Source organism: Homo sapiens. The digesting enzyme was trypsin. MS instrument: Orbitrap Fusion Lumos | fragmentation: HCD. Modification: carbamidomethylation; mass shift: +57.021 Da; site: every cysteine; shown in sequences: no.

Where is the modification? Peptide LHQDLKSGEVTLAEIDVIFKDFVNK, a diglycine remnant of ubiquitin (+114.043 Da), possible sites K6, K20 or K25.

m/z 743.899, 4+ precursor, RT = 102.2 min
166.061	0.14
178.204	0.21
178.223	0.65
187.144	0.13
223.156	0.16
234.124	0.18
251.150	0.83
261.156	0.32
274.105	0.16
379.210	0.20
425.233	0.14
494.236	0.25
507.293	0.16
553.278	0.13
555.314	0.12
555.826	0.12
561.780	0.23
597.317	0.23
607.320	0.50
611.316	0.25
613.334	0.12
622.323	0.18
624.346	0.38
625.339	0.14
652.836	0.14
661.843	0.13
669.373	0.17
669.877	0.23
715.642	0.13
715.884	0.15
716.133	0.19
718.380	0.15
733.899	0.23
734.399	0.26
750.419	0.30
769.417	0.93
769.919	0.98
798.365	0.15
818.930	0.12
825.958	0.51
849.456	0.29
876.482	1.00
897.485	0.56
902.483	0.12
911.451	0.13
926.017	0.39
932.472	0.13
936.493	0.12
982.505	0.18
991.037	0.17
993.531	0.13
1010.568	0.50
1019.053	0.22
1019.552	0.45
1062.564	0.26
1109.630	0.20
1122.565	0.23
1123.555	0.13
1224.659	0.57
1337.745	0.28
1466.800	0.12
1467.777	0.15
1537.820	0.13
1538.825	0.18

Modification site K6, peptide LHQDLK[GG]SGEVTLAEIDVIFKDFVNK. The ion evidence from y13++ at 769.417, y15++ at 876.482 and y7 at 897.485 matches a modified K6 and not a modification on K20. Agreement with y13++ at 769.417, y15++ at 876.482 and y10 at 1224.659 is found for K6 but not for K25.

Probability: 0.99
Fragment assignments:
| m/z | ion |
|---|---|
| 223.156 | a2 |
| 251.150 | b2 |
| 261.156 | y2 |
| 274.105 | int(SGE) |
| 379.210 | b3 |
| 425.233 | b6++ |
| 494.236 | b4 |
| 507.293 | y4 |
| 561.780 | b9++ |
| 607.320 | b5 |
| 611.316 | b10++ |
| 622.323 | y5 |
| 652.836 | b11-H2O++ |
| 661.843 | b11++ |
| 669.373 | y11++ |
| 669.877 | y11++ isotope |
| 718.380 | b12++ |
| 733.899 | y12++ |
| 734.399 | y12++ isotope |
| 750.419 | y6 |
| 769.417 | y13++ |
| 769.919 | y13++ isotope |
| 825.958 | y14++ |
| 849.456 | b6 |
| 876.482 | y15++ |
| 897.485 | y7 |
| 926.017 | y16++ |
| 932.472 | b16++ |
| 936.493 | b7 |
| 1010.568 | y8 |
| 1019.053 | y18++ |
| 1019.552 | y18++ isotope |
| 1062.564 | y19++ |
| 1109.630 | y9 |
| 1122.565 | b9 |
| 1224.659 | y10 |
| 1337.745 | y11 |
| 1466.800 | y12 |
| 1537.820 | y13 |
| 1538.825 | y13 isotope |